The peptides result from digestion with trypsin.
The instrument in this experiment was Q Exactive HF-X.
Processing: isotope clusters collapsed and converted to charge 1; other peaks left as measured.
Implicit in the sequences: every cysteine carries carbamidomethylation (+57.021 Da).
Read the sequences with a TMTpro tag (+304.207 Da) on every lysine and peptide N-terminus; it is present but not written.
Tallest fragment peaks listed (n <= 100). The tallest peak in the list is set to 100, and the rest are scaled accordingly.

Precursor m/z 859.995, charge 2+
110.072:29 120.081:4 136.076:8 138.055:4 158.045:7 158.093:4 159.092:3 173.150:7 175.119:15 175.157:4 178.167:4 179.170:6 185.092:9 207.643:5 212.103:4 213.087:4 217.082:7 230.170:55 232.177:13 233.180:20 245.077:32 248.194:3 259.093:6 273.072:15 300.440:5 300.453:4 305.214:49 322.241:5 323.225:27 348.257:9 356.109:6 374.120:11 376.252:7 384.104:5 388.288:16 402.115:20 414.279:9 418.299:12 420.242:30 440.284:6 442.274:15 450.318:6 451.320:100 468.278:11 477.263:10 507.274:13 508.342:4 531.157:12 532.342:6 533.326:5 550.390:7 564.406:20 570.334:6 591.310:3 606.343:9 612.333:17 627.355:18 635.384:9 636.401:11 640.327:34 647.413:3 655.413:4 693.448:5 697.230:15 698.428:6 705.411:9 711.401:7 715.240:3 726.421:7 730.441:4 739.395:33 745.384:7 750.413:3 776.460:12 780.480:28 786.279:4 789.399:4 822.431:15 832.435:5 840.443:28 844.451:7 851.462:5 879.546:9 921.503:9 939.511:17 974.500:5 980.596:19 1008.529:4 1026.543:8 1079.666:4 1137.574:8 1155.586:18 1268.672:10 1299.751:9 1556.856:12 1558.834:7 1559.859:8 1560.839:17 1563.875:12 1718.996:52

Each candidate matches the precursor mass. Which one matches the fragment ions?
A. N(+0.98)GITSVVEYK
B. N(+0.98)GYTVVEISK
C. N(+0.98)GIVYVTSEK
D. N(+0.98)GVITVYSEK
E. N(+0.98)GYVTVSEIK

(E)
Number of matched b and y ions: 5 for A, 12 for B, 5 for C, 5 for D and 17 for E.

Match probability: 0.99
Ion assignments:
* 451.32 = y1
* 564.41 = y2
* 693.45 = y3
* 780.48 = y4
* 879.55 = y5
* 980.60 = y6
* 1079.67 = y7
* 1299.75 = y9
* 420.24 = b1
* 477.26 = b2
* 640.33 = b3
* 739.40 = b4
* 840.44 = b5
* 939.51 = b6
* 1026.54 = b7
* 1155.59 = b8
* 1268.67 = b9
* 822.43 = b5-18
* 921.50 = b6-18
* 1008.53 = b7-18
* 1137.57 = b8-18
* 612.33 = a3
* 711.40 = a4
* 136.08 = immonium Y
* 305.21 = tag ion